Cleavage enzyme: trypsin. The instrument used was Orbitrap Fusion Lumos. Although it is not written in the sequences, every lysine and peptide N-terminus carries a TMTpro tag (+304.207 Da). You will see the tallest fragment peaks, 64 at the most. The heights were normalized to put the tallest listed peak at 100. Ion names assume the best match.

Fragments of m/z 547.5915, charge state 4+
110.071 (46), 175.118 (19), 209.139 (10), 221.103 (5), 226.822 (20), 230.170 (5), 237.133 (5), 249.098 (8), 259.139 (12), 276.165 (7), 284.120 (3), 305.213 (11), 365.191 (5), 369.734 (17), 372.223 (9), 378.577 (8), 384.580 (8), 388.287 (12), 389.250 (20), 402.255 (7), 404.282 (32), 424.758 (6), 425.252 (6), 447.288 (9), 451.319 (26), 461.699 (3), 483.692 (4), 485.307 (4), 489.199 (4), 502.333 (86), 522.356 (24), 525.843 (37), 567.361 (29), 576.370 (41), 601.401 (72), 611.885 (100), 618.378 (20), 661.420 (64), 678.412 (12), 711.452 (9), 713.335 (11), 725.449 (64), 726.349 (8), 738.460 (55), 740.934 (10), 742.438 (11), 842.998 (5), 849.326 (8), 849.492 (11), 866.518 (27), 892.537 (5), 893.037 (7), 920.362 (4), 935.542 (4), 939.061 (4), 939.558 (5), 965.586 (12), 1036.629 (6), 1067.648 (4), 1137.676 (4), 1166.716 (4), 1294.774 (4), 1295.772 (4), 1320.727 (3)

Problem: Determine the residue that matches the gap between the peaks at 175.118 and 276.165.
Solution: Delta = 101.047; match: threonine (T) (residue mass 101.048).

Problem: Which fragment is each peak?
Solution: 175.118 (y_1) | 276.165 (y_2) | 389.250 (y_3) | 502.333 (y_4) | 601.401 (y_5) | 738.460 (y_6) | 369.734 (y_6++) | 866.518 (y_7) | 965.586 (y_8) | 1036.629 (y_9) | 1137.676 (y_10) | 842.998 (y_12++) | 892.537 (y_13++) | 404.282 (b_1) | 618.378 (b_3) | 525.843 (b_4++) | 576.370 (b_5++) | 611.885 (b_6++) | 661.420 (b_7++) | 725.449 (b_8++) | 259.139 (y_2-NH3) | 372.223 (y_3-NH3) | 485.307 (y_4-NH3) | 849.492 (y_7-NH3) | 424.758 (y_7-H2O++) | 425.252 (y_7-NH3++) | 567.361 (b_5-H2O++) | 209.139 (int(HV-CO)) | 237.133 (int(HV)) | 365.191 (int(VQH)) | 110.071 (H immonium) | 305.213 (whole tag) | 893.037 (y_13++ isotope)

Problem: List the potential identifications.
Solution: VVDKTAVQHVILTR
Chance of being right: 99%
Close rivals: -

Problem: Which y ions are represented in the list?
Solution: y1, y2, y3, y4, y5, y6, y7, y8, y9, y10, y12 and y13.

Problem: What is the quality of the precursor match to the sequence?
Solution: The theoretical m/z is 547.5922, which gives an error of -1.2 ppm.